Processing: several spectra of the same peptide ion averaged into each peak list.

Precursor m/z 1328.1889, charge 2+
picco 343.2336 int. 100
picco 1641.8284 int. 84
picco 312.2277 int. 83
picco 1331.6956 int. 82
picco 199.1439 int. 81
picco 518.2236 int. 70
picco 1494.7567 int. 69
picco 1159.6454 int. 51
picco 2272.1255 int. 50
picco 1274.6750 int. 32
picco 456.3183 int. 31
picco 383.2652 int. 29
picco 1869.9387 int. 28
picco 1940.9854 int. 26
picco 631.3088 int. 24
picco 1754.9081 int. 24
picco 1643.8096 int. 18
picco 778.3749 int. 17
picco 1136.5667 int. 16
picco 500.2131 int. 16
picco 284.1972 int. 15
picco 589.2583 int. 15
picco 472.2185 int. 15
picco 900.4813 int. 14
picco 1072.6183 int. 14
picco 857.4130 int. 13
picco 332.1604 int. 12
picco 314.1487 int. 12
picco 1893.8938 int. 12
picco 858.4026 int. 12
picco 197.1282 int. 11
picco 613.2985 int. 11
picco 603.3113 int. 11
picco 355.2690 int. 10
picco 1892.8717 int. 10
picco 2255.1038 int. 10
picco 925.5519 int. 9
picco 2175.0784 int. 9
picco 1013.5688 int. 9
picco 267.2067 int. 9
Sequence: VVIAPSFADIFYGN[+0.9840]SFNN[+0.9840]QLLPVK
Assignment confidence: speculative, 35%
Competing matches: VVIAPSFADIFYGNSFN[+0.9840]N[+0.9840]QLLPVK [speculative, 30%]; VVIAPSFADIFYGN[+0.9840]SFN[+0.9840]NQLLPVK [speculative, 20%]
Source protein: 3-isopropylmalate dehydratase small subunit (leuD, P30126)
Explained peaks (first sequence): 199.1439 = b2 | 284.1972 = int VIA | 312.2277 = b3 | 314.1487 = int PSF-H2O | 332.1604 = int PSF | 343.2336 = y3 | 355.2690 = a4 | 383.2652 = b4 | 456.3183 = y4 | 518.2236 = int PSFAD | 631.3088 = int PSFADI | 900.4813 = b9 | 1013.5688 = b10 | 2255.1038 = y20-H2O

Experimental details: The biological source of the sample is Escherichia coli. Peptide fragmentation: HCD.